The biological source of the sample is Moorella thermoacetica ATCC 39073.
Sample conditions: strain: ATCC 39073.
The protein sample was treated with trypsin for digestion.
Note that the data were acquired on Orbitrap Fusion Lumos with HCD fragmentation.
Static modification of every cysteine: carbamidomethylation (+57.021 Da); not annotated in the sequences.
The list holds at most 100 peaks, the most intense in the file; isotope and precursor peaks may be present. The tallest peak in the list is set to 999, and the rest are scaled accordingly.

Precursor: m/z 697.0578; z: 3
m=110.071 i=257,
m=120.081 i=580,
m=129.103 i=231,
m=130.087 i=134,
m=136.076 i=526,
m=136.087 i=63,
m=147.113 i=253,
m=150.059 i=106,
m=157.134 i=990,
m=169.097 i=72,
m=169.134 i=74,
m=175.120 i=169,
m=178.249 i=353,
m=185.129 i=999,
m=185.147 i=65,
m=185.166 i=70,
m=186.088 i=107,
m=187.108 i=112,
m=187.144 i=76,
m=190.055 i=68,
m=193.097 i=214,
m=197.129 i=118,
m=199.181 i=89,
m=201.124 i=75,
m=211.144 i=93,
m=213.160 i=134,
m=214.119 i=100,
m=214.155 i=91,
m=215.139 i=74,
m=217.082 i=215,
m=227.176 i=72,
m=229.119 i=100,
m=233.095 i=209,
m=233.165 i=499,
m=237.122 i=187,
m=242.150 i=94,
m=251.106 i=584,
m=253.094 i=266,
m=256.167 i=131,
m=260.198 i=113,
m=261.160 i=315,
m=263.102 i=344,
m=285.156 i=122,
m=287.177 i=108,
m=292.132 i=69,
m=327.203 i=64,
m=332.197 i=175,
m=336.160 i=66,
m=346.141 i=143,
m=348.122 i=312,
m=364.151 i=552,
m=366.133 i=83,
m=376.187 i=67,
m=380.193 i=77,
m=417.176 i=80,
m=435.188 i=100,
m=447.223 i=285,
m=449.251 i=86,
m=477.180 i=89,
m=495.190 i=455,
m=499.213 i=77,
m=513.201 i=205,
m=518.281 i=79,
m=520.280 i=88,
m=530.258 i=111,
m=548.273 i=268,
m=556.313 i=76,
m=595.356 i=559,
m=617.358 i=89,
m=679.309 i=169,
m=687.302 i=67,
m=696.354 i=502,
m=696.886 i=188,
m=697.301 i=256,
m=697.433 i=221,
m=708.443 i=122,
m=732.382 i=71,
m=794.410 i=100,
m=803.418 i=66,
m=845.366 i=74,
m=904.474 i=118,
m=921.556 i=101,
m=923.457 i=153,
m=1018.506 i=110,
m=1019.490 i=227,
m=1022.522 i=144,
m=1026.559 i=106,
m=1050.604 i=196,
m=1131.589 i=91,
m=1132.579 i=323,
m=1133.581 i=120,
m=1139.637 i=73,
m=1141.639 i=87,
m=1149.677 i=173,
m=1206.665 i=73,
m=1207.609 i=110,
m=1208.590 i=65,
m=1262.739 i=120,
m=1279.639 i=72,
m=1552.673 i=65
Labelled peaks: 147.11 y1 | 260.20 y2 | 595.36 y5 | 708.44 y6 | 921.56 y8 | 1050.60 y9 | 1149.68 y10 | 1262.74 y11 | 185.13 b2 | 256.17 b3 | 327.20 b4 | 556.31 b7 | 129.10 y1-H2O | 130.09 y1-NH3 | 157.13 a2 | 214.12 internal-AAA | 285.16 internal-AAAA | 449.25 internal-IPTH | 110.07 immonium H
Peptide candidates:
  IAAAATGGDVLVENVIPTHLK - confident, 99%
Molecular formula: C93H157N25O29
Intensity explained: 26%
Protein match: UDP-N-acetylglucosamine 1-carboxyvinyltransferase (murA, Q2RFY2)
Position in protein: 242-262
Organism: Moorella thermoacetica
Measured neutral mass: 2088.152 Da